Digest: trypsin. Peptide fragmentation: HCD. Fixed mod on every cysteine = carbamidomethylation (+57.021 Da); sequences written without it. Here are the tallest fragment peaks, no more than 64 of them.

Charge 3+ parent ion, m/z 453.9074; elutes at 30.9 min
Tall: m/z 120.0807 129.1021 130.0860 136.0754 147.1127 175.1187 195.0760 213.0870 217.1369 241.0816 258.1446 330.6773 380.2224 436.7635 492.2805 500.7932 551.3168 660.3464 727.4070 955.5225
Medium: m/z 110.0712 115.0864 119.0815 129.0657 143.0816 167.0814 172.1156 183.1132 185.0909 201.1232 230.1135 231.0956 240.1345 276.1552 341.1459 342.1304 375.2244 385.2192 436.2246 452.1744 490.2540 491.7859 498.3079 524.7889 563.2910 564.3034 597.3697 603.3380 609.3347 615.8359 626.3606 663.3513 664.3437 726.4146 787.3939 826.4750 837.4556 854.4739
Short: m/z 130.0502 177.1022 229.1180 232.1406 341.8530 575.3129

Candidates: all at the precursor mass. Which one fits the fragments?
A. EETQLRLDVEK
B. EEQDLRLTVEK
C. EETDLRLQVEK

The peptide is EETQLRLDVEK (A). The matched b and y ions number 10 for A, 5 for B and 6 for C.

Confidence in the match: firm
Interpreted peaks:
mz,ion
147.1127,y1
276.1552,y2
375.2244,y3
490.2540,y4
603.3380,y5
380.2224,y6^2+
436.7635,y7^2+
500.7932,y8^2+
551.3168,y9^2+
615.8359,y10^2+
129.1021,y1-18
130.0860,y1-17
258.1446,y2-18
491.7859,y8-18^2+
492.2805,y8-17^2+
241.0816,b2-18
342.1304,b3-18
231.0956,a2
385.2192,int(RLD)